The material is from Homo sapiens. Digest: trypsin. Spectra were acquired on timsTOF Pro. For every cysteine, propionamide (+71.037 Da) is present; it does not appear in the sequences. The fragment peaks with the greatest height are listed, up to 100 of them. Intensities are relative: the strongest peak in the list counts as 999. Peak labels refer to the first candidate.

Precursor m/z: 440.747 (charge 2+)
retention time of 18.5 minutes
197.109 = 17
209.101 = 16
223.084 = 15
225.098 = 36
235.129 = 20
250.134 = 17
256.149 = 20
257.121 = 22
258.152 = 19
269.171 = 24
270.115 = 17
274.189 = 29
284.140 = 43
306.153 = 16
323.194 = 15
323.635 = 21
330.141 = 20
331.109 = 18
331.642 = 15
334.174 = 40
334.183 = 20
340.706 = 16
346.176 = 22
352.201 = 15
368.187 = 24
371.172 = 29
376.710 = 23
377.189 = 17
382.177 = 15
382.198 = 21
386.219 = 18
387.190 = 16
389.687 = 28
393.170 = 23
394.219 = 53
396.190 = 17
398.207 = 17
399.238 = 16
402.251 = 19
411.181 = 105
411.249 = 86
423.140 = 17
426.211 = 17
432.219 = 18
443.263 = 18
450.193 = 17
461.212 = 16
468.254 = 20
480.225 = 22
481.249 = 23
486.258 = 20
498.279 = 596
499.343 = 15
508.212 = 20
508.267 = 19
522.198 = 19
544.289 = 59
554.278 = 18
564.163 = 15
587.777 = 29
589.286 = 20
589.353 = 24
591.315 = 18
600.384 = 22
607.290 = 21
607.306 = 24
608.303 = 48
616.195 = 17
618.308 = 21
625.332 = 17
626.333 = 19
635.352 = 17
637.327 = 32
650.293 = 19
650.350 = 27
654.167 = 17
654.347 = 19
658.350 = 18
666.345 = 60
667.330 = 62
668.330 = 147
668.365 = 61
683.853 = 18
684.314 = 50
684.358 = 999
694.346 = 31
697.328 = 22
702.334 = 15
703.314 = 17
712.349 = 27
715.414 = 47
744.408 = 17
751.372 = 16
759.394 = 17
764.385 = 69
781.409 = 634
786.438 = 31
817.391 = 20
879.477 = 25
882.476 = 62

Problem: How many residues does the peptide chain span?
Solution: A total of 7 residues.

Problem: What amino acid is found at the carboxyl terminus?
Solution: R (arginine).

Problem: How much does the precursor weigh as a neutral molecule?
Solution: A neutral mass of 879.479 Da follows from (m/z − 1.00728) × 2.

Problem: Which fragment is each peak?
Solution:
y2+ +VR: 274.189
y3+ +H: 411.249
y4+ +S: 498.279
y5+ +W: 684.358
y6+ +P: 781.409
b5+: 607.306
y3-NH3+: 394.219
y4-NH3+: 481.249
y5-H2O+: 666.345
y5-NH3+: 667.330
y5-NH3++: 334.174
y6-NH3+: 764.385
y6-H2O++: 382.198
b5-H2O+: 589.286
internal-SH: 225.098
internal-PW: 284.140
internal-PWS: 371.172
internal-WSH-H2O: 393.170
internal-WSH: 411.181

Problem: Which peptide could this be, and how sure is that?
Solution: VPWSHVR
Match confidence: 0.99

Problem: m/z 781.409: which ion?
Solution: m/z 781.409 is due to y6+, that is, the last 6 residues (PWSHVR), charge 1+.